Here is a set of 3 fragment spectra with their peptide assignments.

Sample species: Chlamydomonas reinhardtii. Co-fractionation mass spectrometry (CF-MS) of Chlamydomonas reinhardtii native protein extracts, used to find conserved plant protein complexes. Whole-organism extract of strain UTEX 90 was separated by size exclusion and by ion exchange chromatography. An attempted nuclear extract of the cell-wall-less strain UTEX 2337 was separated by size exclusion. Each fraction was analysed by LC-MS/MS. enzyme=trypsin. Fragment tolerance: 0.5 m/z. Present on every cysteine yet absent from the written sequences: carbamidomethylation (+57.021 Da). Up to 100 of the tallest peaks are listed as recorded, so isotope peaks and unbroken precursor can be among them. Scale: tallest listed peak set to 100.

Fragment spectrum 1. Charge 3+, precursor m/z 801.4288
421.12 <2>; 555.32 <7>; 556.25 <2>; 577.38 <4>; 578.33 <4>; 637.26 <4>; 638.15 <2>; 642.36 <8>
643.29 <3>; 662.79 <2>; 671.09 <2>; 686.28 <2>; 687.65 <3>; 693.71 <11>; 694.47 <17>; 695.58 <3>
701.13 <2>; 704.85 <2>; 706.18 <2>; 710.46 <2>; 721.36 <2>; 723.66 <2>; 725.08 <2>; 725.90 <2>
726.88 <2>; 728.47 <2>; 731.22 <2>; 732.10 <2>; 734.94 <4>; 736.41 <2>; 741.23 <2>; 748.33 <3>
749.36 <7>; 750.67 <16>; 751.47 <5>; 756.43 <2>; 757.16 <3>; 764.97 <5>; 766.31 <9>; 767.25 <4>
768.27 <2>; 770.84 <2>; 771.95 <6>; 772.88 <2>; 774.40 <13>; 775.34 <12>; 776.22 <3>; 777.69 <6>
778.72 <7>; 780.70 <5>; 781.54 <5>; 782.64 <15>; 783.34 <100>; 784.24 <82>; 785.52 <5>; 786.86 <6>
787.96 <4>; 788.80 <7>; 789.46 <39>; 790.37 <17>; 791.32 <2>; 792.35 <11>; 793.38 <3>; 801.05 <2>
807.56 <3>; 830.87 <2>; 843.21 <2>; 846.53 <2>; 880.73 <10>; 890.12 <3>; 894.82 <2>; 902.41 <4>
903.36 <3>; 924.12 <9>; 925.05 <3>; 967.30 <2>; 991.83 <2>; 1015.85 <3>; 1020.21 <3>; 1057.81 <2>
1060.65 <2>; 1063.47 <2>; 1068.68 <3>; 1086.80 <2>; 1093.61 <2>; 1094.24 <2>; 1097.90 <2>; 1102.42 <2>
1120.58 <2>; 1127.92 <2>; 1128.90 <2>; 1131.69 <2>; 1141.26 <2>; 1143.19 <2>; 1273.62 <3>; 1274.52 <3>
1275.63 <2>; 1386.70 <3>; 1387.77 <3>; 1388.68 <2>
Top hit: LPPPPLPADDEMLILFSPDPVK via the M+1 peak (85%)
Modified residues: none
Taxon: Chlamydomonas reinhardtii
Fragment assignments: 555.32 is y5+; 556.25 is y5+ M+1; 642.36 is y6+; 643.29 is y6+ M+1; 693.71 is b13++; 750.67 is b14++; 783.34 is b8+; 789.46 is y7+; 790.37 is y7+ M+1; 880.73 is b16++; 902.41 is y8+; 924.12 is b17++; 1273.62 is b12+; 1274.52 is b12+ M+1; 1386.70 is b13+; 1387.77 is b13+ M+1

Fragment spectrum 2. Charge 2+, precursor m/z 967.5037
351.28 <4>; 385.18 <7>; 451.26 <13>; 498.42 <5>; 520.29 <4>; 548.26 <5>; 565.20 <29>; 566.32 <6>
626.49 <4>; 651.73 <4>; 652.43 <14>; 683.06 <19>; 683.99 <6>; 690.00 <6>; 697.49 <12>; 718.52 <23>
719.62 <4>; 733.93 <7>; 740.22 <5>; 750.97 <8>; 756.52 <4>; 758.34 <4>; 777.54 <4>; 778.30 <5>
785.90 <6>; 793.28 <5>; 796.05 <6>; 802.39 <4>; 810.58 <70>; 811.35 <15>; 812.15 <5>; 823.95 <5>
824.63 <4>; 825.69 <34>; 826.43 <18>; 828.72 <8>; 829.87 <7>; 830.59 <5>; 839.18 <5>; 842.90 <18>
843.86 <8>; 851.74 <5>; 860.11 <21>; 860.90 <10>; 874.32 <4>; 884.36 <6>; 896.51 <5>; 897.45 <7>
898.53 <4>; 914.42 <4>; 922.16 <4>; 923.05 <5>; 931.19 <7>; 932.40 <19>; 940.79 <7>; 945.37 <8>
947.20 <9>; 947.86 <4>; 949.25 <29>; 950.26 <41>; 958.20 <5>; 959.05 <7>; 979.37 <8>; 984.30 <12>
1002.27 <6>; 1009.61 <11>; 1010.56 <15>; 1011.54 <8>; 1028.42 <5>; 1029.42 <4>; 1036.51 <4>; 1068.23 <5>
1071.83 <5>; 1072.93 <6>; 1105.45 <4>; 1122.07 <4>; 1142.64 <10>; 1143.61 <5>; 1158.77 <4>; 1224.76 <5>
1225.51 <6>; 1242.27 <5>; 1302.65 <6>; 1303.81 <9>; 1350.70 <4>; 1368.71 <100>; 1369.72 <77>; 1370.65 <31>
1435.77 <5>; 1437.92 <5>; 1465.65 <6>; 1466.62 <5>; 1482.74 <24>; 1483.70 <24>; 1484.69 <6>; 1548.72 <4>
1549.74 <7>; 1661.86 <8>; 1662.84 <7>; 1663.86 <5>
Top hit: TLVHNPENMAEAQLLPR via the M+1 peak (99%)
Modified residues: none
Taxon: Chlamydomonas reinhardtii
Fragment assignments: 385.18 is y3+; 451.26 is b4+; 498.42 is y4+; 548.26 is b5-NH3+; 565.20 is b5+; 566.32 is b5+ M+1; 626.49 is y5+; 697.49 is y6+; 718.52 is b13++; 810.58 is y14++; 826.43 is y7+; 860.11 is y15++; 897.45 is y8+; 898.53 is y8+ M+1; 1010.56 is y9-H2O+; 1036.51 is b9+; 1142.64 is y10+; 1143.61 is y10+ M+1; 1350.70 is y12-H2O+; 1368.71 is y12+; 1369.72 is y12+ M+1; 1435.77 is b13+; 1482.74 is y13+; 1483.70 is y13+ M+1; 1548.72 is b14+; 1661.86 is b15+; 1662.84 is b15+ M+1

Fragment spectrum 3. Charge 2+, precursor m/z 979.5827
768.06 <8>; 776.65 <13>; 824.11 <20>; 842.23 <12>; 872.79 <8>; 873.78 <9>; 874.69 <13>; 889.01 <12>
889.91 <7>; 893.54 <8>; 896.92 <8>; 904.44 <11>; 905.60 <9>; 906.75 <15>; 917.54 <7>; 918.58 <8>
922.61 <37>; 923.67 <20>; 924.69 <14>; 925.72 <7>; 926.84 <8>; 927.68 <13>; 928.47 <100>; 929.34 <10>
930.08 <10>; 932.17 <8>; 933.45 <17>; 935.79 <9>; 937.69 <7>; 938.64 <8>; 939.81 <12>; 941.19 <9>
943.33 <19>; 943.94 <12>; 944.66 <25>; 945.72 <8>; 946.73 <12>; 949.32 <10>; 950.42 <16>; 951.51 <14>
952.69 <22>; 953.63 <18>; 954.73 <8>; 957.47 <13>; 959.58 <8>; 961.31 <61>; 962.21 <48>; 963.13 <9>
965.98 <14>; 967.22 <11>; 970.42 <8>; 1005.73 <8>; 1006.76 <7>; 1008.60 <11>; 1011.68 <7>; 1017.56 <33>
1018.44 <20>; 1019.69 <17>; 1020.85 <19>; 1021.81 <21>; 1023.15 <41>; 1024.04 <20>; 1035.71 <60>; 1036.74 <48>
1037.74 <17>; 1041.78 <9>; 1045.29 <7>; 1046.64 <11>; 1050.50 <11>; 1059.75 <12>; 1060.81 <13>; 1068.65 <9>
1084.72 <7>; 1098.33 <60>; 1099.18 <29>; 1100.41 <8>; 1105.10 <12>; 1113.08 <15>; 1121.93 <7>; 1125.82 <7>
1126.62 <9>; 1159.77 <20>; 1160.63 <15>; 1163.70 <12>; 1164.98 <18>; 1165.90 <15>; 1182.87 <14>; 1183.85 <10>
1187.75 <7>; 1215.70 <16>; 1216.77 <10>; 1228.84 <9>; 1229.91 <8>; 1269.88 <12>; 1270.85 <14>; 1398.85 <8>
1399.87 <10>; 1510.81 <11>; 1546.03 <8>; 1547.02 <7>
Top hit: KGILFESFPPVLQLQLK via the M+1 peak (99%)
Modified residues: none
Taxon: Chlamydomonas reinhardtii
Fragment assignments: 922.61 is b8+; 923.67 is b8+ M+1; 938.64 is y8+; 970.42 is precursor-H2O++; 1035.71 is y9+; 1036.74 is y9+ M+1; 1182.87 is y10+; 1183.85 is y10+ M+1; 1187.75 is a11+; 1215.70 is b11+; 1216.77 is b11+ M+1; 1269.88 is y11+; 1398.85 is y12+; 1546.03 is y13+; 1547.02 is y13+ M+1